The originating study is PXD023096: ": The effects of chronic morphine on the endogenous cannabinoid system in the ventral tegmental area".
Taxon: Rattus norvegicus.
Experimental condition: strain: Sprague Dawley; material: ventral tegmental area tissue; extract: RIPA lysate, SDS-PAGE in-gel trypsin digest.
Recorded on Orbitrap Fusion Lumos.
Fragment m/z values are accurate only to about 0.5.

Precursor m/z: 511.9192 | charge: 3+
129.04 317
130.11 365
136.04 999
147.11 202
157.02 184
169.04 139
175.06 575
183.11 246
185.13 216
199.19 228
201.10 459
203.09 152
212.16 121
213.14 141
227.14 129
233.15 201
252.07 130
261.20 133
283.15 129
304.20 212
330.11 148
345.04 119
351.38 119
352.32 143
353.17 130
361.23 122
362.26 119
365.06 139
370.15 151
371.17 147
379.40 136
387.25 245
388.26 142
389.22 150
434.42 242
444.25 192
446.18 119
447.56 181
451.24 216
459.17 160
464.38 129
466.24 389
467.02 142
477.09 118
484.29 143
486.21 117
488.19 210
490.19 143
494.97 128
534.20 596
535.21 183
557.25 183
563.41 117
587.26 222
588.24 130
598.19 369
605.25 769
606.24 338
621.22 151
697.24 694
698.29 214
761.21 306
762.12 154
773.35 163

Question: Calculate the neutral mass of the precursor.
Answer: 1532.736 Da, i.e. (m/z − 1.00728) × 3.

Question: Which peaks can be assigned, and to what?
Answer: 175.06 -> y(1) +R, 304.20 -> y(2) +E, 451.24 -> y(3) +M(+15.99), 598.19 -> y(4) +F, 761.21 -> y(5) +Y, 389.22 -> b(3) +KFI, 490.19 -> b(4) +T, 605.25 -> b(5) +D, 773.35 -> b(7) +PA, 387.25 -> b(7)^2, 157.02 -> y(1)-H2O, 587.26 -> b(5)-H2O, 361.23 -> a(3), 136.04 -> immonium Y, 606.24 -> b(5) iso1, 762.12 -> y(5) iso1

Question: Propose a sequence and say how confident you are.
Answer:
  KFITDPAYFM(+15.99)ER [0.99]

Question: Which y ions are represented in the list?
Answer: y1, y2, y3, y4 and y5.